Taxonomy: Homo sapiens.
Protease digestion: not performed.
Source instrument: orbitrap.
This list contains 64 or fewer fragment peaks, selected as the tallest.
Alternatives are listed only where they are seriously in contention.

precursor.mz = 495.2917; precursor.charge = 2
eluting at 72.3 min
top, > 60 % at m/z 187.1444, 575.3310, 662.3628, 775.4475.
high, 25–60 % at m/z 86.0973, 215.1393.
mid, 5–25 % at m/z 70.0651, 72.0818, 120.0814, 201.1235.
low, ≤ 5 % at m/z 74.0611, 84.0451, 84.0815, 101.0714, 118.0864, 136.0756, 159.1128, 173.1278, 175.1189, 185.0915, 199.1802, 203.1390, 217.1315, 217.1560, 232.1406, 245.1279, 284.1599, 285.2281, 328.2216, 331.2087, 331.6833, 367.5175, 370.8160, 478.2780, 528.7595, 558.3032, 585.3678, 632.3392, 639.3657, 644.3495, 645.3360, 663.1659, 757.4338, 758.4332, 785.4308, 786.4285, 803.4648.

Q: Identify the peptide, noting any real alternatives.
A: TLISPFVGR
Estimated confidence: confident, 99%

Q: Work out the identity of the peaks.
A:
ion	m/z
imm. P	70.0651
imm. V	72.0818
a1	74.0611
imm. L/I	86.0973
imm. F	120.0814
int(IS-CO)	173.1278
y1	175.1189
int(SP)	185.0915
a2	187.1444
int(IS)	201.1235
b2	215.1393
int(PF-CO)	217.1315
y2	232.1406
int(PF)	245.1279
b3	328.2216
y3	331.2087
y6++	331.6833
y4	478.2780
y5-NH3	558.3032
y5	575.3310
y6-H2O	644.3495
y6-NH3	645.3360
y6	662.3628
y7-H2O	757.4338
y7	775.4475

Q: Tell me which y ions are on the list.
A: y1, y2, y3, y4, y5, y6 and y7.

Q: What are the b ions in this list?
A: b2 and b3.